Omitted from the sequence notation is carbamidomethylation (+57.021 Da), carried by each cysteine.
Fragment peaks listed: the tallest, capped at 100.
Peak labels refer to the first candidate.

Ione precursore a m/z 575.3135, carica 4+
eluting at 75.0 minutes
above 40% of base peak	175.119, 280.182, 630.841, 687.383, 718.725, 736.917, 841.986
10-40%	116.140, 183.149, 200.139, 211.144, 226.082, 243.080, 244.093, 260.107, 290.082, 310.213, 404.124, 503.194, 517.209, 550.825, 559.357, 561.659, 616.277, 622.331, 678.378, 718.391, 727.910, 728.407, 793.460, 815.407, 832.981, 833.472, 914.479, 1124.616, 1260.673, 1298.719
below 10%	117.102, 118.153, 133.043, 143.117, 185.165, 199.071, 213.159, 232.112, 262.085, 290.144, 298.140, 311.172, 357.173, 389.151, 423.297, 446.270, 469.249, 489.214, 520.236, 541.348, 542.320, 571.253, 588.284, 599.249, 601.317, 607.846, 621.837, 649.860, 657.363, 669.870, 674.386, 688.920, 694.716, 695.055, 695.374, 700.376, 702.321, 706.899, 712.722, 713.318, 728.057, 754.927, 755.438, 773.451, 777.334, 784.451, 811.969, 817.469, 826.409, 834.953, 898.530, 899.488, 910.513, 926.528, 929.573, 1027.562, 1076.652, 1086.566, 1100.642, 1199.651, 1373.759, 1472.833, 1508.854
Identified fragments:
175.119: y1
290.144: y2
446.270: y3
559.357: y4
280.182: y4^2+
674.386: y5
773.451: y6
929.573: y7
1100.642: y9
550.825: y9^2+
1260.673: y10
630.841: y10^2+
1373.759: y11
687.383: y11^2+
1472.833: y12
736.917: y12^2+
793.460: y13^2+
841.986: y14^2+
561.659: y14^3+
898.530: y15^2+
260.107: b2
389.151: b3
503.194: b4
616.277: b5
826.409: b7
541.348: y4-18
657.363: y5-17
755.438: y6-18
621.837: y10-18^2+
622.331: y10-17^2+
678.378: y11-18^2+
727.910: y12-18^2+
728.407: y12-17^2+
784.451: y13-18^2+
832.981: y14-18^2+
833.472: y14-17^2+
599.249: b5-17
232.112: a2
588.284: a5
183.149: internal IP-28
185.165: internal IV-28
211.144: internal IP
213.159: internal IV
226.082: internal EN-18
244.093: internal EN
262.085: internal CE-28
290.082: internal CE
310.213: internal PIV
404.124: internal CEN
423.297: internal IPIV
517.209: internal CENI
133.043: immonium C(cam)
Candidate sequences:
1. VCENIPIVLCGNK(me2)VDIK(me2)DR | 90%
PTMs: dimethylation on K13 and dimethylation on K17
Molecular formula: C99H172N28O30S2
Monoisotopic mass: 2297.2236 Da
Bonds covered: 16 of 18
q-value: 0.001
Protein's organism: Mus musculus
Measured neutral mass: 2297.225 Da
Order taken from the database: V1-C2, G11-N12

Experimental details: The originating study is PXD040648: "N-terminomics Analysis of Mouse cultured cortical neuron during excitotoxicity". Organism of origin: Mus musculus. RIPA lysates, acetone precipitation, reduction/alkylation, light/heavy formaldehyde dimethylation, 1:1 mixing, trypsin digestion, polyglycerol-aldehyde negative selection of N-terminal peptides (TAILS), SDB-RPS desalting, fractionation, LC-MS/MS on LTQ-Orbitrap. Sample conditions: strain: C57BL/6; material: primary cortical neurons (embryonic, 7 days in vitro); medium: neurobasal medium with B27; extract: N-terminal peptide enrichment (TAILS); fraction: fraction 2. The sample was digested using trypsin. Instrument: LTQ Orbitrap; fragmentation: HCD.